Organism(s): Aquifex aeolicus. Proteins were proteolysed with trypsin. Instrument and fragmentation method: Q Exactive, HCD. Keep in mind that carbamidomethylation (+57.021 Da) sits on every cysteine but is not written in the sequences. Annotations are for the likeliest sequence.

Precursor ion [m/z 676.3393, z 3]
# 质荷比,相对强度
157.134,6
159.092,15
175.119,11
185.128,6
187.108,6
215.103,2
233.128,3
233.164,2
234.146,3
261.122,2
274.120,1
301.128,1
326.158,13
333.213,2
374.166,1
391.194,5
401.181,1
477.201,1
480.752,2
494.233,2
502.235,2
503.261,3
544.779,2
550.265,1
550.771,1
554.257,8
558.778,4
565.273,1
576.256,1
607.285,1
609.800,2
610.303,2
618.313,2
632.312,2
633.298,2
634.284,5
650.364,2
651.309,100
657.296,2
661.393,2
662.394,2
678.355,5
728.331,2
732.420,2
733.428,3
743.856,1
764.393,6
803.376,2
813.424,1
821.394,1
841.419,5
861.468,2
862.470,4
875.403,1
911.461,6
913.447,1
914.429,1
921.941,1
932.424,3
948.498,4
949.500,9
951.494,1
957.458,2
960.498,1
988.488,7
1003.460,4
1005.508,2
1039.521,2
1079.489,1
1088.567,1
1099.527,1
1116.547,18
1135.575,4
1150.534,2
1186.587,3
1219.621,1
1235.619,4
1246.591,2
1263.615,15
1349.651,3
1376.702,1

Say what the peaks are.
mz,ion
175.119,y1
391.194,y3
554.257,y4
651.309,y5
326.158,y5^2
764.393,y6
911.461,y7
1039.521,y8
1186.587,y9
1349.651,y10
743.856,y11^2
921.941,y14^2
957.458,y15^2
185.128,b2
678.355,b6
841.419,b7
988.488,b8
1116.547,b9
558.778,b9^2
1263.615,b10
632.312,b10^2
1376.702,b11
374.166,y3-17
633.298,y5-18
634.284,y5-17
1099.527,b9-17
550.265,b9-17^2
1246.591,b10-17
157.134,a2
650.364,a6
813.424,a7
960.498,a8
1235.619,a10
233.128,int. PY-28
261.122,int. PY
301.128,int. HY
477.201,int. PYTD
494.233,int. ENLH
576.256,int. HYFQ
550.771,b9-17^2 isotope

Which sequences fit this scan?
LAENLHYFQFIPYTDR (prob. 0.99)